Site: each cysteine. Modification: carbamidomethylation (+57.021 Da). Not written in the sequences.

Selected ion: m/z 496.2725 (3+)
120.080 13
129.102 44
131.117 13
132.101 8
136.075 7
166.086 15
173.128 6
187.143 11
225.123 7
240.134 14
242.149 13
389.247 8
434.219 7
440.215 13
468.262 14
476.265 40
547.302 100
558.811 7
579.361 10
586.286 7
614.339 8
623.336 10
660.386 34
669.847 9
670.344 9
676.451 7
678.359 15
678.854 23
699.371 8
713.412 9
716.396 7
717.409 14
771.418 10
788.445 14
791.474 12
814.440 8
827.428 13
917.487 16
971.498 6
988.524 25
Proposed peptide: LQEKAEQIAGRML
Posterior probability: 99%
PTMs: none
Formula: C63H111N19O20S
Theoretical neutral mass: 1485.7973 Da
Error: -1.1 ppm
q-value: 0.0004
From protein: Phytanoyl-CoA hydroxylase-interacting protein (PHYHIP, Q92561)
Residues: 123-135
Species: Homo sapiens
Specificity: one end was not made by the enzyme
Order not fixed by the main ion series: L1-Q2, G10-M12
Ions assigned:
132.101: y1
476.265: y4
547.302: y5
660.386: y6
788.445: y7
917.487: y8
988.524: y9
558.811: y10^2
623.336: y11^2
242.149: b2
699.371: b6
827.428: b7
678.359: b12^2
771.418: y7-NH3
971.498: y9-NH3
678.854: y12-NH3^2
225.123: b2-NH3
669.847: b12-NH3^2
670.344: b12-NH3^2 13C

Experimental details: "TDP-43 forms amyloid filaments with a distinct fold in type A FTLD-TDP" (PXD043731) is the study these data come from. Sample origin: Homo sapiens. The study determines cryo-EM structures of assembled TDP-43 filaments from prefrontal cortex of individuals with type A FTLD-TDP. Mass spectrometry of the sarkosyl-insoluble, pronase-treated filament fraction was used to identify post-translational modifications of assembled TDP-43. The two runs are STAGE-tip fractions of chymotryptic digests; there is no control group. Protease used: chymotrypsin. The fragmentation method was HCD, and the measurements were made on Orbitrap Eclipse.